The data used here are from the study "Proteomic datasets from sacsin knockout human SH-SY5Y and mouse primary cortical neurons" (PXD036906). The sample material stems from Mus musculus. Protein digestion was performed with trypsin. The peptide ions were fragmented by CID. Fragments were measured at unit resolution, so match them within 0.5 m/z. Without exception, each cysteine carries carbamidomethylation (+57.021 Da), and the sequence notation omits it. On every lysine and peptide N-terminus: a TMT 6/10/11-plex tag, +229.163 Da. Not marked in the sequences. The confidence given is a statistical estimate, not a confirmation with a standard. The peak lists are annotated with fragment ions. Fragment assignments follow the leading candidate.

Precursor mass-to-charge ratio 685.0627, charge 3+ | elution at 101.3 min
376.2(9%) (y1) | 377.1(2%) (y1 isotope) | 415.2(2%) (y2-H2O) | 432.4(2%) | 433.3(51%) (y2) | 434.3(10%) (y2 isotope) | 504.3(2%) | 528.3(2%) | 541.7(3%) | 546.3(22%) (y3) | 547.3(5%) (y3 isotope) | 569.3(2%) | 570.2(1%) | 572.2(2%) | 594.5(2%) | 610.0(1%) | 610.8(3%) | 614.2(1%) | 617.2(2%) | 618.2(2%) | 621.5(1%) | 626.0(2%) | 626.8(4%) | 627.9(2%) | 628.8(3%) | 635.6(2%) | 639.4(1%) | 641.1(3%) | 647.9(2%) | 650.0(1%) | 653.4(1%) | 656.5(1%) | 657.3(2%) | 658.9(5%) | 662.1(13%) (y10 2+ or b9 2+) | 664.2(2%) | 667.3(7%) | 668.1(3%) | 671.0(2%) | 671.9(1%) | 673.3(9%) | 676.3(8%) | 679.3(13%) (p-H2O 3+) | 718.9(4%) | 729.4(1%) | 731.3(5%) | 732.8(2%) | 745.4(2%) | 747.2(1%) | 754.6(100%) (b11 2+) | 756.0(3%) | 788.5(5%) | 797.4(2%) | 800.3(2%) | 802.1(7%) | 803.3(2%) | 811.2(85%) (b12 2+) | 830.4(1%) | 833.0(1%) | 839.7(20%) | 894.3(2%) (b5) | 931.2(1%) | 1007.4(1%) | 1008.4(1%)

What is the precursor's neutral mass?
Result 2052.166 Da; calc: (m/z − 1.00728) × 3.

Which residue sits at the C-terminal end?
Lysine [K].

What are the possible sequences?
1. QFLLYLDEANALGK | 0.99

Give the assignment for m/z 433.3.
What appears at m/z 433.3 is y2, namely the last 2 residues (GK), charge 1+.

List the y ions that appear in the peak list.
y1, y2 and y3.

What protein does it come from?
General transcription factor IIH subunit 5 (Gtf2h5, Q8K2X8), residues 18 to 31.